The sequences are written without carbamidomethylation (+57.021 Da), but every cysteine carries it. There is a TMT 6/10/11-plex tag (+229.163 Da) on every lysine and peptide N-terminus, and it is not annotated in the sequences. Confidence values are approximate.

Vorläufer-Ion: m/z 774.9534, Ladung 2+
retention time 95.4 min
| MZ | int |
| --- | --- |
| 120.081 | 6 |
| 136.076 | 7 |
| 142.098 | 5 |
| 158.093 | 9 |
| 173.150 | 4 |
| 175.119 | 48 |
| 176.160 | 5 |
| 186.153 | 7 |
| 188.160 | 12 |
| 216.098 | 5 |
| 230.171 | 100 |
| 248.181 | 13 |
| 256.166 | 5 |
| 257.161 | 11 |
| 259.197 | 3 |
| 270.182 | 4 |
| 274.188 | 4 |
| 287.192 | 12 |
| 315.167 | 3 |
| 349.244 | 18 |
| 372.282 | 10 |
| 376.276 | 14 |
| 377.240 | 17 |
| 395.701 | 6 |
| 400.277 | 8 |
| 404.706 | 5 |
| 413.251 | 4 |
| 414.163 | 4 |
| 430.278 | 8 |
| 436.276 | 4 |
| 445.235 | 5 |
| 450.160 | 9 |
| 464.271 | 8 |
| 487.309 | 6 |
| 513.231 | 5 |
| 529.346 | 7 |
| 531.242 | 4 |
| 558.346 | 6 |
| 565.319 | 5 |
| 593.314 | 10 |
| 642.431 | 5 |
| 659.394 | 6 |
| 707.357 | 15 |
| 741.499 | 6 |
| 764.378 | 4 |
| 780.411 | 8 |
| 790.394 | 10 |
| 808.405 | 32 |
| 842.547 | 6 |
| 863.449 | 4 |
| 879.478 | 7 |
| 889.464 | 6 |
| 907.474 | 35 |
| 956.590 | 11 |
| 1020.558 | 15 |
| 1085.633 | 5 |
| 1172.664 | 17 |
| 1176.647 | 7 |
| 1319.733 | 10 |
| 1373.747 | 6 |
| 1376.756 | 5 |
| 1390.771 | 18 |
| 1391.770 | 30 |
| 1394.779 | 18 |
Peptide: FSENTVIVGVVR (0.99)
Formula: C67[13C]4H118N17[15N]O20; Calculated mass: 1547.8874 Da; Precursor mass error: +3.1 ppm; Explained intensity: 65%; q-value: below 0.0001; Species: Mus musculus; Neutral mass: 1547.892 Da; Order taken from the database: none
Assigned peaks:
m/z 175.12: y1
m/z 274.19: y2
m/z 430.28: y4
m/z 529.35: y5
m/z 642.43: y6
m/z 741.50: y7
m/z 842.55: y8
m/z 956.59: y9
m/z 1085.63: y10
m/z 1172.66: y11
m/z 377.24: b1
m/z 464.27: b2
m/z 593.31: b3
m/z 707.36: b4
m/z 808.41: b5
m/z 907.47: b6
m/z 1020.56: b7
m/z 1176.65: b9
m/z 158.09: y1-17
m/z 257.16: y2-17
m/z 413.25: y4-17
m/z 790.39: b5-18
m/z 889.46: b6-18
m/z 349.24: a1
m/z 436.28: a2
m/z 565.32: a3
m/z 780.41: a5
m/z 879.48: a6
m/z 216.10: internal NT
m/z 256.17: internal VGV
m/z 270.18: internal IVG
m/z 315.17: internal NTV
m/z 120.08: immonium F
m/z 230.17: cleaved tag

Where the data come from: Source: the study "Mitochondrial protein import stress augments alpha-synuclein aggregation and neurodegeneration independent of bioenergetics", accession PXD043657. The biological material was derived from Mus musculus. Digested with trypsin. Instrument of acquisition: Orbitrap Fusion Lumos.